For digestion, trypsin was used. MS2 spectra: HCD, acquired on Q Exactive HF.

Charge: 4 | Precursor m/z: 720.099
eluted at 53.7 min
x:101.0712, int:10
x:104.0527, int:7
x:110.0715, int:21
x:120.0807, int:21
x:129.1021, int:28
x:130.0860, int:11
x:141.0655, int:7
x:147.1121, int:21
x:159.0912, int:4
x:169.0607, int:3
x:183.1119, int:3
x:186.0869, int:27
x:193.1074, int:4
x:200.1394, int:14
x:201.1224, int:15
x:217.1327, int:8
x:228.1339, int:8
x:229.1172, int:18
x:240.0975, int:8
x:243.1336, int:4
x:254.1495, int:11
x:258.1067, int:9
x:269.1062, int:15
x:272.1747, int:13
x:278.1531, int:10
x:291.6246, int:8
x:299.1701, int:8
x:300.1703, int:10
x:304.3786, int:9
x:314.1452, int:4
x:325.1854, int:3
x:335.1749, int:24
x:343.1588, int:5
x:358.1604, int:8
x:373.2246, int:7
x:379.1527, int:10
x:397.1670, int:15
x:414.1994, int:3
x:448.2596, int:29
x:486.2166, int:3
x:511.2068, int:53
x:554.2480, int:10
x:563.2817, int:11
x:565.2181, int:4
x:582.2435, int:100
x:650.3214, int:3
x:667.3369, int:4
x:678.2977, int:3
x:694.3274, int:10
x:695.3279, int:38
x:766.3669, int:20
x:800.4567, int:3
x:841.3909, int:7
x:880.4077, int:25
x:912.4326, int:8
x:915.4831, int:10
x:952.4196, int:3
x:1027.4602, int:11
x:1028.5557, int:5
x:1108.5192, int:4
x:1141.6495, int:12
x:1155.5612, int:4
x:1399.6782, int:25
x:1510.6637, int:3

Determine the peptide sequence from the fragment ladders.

The precursor, m/z 720.099 with charge state 4+, has neutral mass 2876.367 Da.

The y-ion series, read from the C-terminus, with a start of 19.018 (water plus a proton):
y1 147.1121: +128.0943 = K
y2 278.1531: +131.0410 = M
y3 335.1749: +57.0218 = G
y4 448.2596: +113.0847 = L/I
y5 563.2817: +115.0221 = D
y6 694.3274: +131.0457 = M
y7 841.3909: +147.0635 = F
y8 912.4326: +71.0417 = A
y9 1027.4602: +115.0276 = D
y10 1155.5612: +128.1010 = K
y12 1399.6782: +244.1170 = maybe F + P, or L/I + M; order not shown
Beyond the last y ion, up to the whole peptide (MH+): 1477.70 = an unresolved gap

The b ladder begins at 1.007 (a proton) and is read from the N-terminus:
b2 269.1062: +268.0989 = maybe H + M; order not shown
b3 397.1670: +128.0608 = Q
b4 511.2068: +114.0398 = N
b5 582.2435: +71.0367 = A
b6 695.3279: +113.0844 = L/I
b7 766.3669: +71.0390 = A
b8 880.4077: +114.0408 = N
b10 1108.5192: +228.1115 = maybe D + L/I, or E + V, or M + P; order not shown

Joining the ladders at b 1108.5192 and y 1399.6782: 370.18 = an unresolved gap

From these steps alone: <gap 268.0989>QNALAN<gap 228.1115><gap 370.18><gap 244.1170>KDAFMDLGMK. L is written for L/I.

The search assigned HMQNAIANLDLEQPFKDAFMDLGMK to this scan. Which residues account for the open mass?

268.0989: HM, 268.099 by calculation
228.1115: LD, 228.111 by calculation
370.18: LEQ, 370.185 by calculation
244.1170: PF, 244.121 by calculation
The peptide's calculated mass is 2876.366 Da.

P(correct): 0.99
Matched peaks: [(101.0712, "imm Q"), (104.0527, "imm M"), (110.0715, "imm H"), (120.0807, "imm F"), (129.1021, "y1-H2O"), (130.0860, "y1-NH3"), (147.1121, "y1"), (186.0869, "int NA"), (200.1394, "int NL-CO"), (201.1224, "int LD-CO"), (228.1339, "int NL"), (229.1172, "int LD"), (240.0975, "int EQ-H2O"), (243.1336, "int LE"), (258.1067, "int EQ"), (269.1062, "b2"), (278.1531, "y2"), (291.6246, "b5 2+"), (299.1701, "int NAI"), (314.1452, "int QNA"), (335.1749, "y3"), (343.1588, "int NLD"), (358.1604, "int DLE"), (373.2246, "int PFK"), (379.1527, "b3-H2O"), (397.1670, "b3"), (414.1994, "int ANLD"), (448.2596, "y4"), (486.2166, "int DLEQ"), (511.2068, "b4"), (554.2480, "a5"), (563.2817, "y5"), (565.2181, "b5-NH3"), (582.2435, "b5"), (667.3369, "a6"), (678.2977, "b6-NH3"), (694.3274, "y6"), (695.3279, "b6"), (766.3669, "b7"), (841.3909, "y7"), (880.4077, "b8"), (912.4326, "y8"), (1027.4602, "y9"), (1108.5192, "b10"), (1155.5612, "y10"), (1399.6782, "y12")]